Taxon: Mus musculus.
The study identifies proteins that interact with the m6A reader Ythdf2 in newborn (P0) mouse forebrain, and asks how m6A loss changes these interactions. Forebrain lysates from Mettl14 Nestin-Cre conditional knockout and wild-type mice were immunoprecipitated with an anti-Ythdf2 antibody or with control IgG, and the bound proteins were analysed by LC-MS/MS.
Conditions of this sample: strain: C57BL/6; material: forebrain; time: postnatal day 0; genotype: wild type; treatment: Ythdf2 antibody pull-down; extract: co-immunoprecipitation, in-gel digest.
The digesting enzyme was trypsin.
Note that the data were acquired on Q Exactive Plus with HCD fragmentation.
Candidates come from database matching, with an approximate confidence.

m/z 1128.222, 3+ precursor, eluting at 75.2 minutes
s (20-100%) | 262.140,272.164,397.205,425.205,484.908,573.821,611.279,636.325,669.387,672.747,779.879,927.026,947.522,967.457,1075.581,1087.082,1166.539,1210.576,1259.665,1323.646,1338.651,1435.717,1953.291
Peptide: LASYLD(+57.02)KVQALEEANNDLENKIQDWYDK
Reliability: unlikely
Close rivals: LASYLDK(+57.02)VQALEEANNDLENKIQDWYDK [unlikely]; (+57.02)-LASYLDKVQALEEANNDLENKIQDWYDK [unlikely]
The peaks do not settle the modification site.
Neutral mass: 3381.644 Da
Assignments under the best match:
y_2 262.140
y_3 425.205
y_4 611.279
y_7 967.457
y_10 1338.651
b_3 272.164
b_8 947.522
b_9 1075.581
b_10++ 573.821
y_22-NH3++ 1323.646